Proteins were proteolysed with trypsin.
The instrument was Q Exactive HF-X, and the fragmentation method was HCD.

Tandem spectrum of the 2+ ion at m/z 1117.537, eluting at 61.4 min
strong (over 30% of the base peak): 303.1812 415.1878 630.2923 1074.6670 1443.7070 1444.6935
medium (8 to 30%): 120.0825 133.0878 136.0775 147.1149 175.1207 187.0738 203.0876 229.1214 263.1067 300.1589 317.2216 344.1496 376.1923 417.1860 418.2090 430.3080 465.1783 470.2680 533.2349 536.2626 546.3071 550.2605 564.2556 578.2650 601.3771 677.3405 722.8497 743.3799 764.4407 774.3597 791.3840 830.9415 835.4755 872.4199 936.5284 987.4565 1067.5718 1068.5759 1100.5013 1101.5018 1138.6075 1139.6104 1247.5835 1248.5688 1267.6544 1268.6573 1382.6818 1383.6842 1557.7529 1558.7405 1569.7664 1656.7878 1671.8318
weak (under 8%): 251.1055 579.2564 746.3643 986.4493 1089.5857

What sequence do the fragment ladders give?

Precursor: m/z 1117.537; charge: 2+; neutral mass: 2233.059 Da.

The y series is read from the C-terminus and starts from water plus a proton (19.018):
y1 175.1207: +156.1029 = R
y2 303.1812: +128.0605 = Q
y3 418.2090: +115.0278 = D
y4 533.2349: +115.0259 = D
y5 630.2923: +97.0574 = P
y6 743.3799: +113.0876 = L/I
y7 872.4199: +129.0400 = E
y9 1100.5013: +228.0814 = a mass that would fit M + P, or N + N
y10 1247.5835: +147.0822 = F
y12 1443.7070: +196.1235 = a mass that would fit P + V
y13 1557.7529: +114.0459 = N
Difference between MH+ and the last y ion: 676.31 = a stretch that the mass alone does not identify

b series, N-terminal end first, starting from the mass of a proton (1.007):
b2 203.0876: +202.0803 = a mass that would fit A + M, or C + V, or T + T
b4 417.1860: +214.0984 = a mass that would fit D + V
b5 564.2556: +147.0696 = F
b6 677.3405: +113.0849 = L/I
b7 791.3840: +114.0435 = N

Putting the steps together: [202.0803 Da][214.0984 Da]FLN[196.1235 Da]F[228.0814 Da]ELPDDQR. This is not a full sequence. Any L could be I.

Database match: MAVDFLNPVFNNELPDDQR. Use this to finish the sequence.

MA weighs 202.078, for the gap of 202.0803.
VD weighs 214.095, for the gap of 214.0984.
PV weighs 196.121, for the gap of 196.1235.
NN weighs 228.086, for the gap of 228.0814.
Total: 2233.047 Da calculated, 2233.059 Da from the precursor.

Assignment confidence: good, 90%
Annotation:
120.08  immonium F
175.12  y1
203.09  b2
303.18  y2
376.19  int. DFL
417.19  b4
418.21  y3
533.23  y4
536.26  a5
564.26  b5
630.29  y5
677.34  b6
743.38  y6
774.36  b7-NH3
791.38  b7
872.42  y7
1100.50  y9
1247.58  y10
1443.71  y12
1557.75  y13
Another precursor seems to contribute: ADIDYSWDEAMTAYGNLGIK (2+), giving y1 147.11, b2 187.07, b3 300.16, y3 317.22, b4 415.19, y4 430.31, y6 601.38, y7 764.44, y8 835.48, y9 936.53, y10 1067.57, y11 1138.61, y12 1267.65, y13 1382.68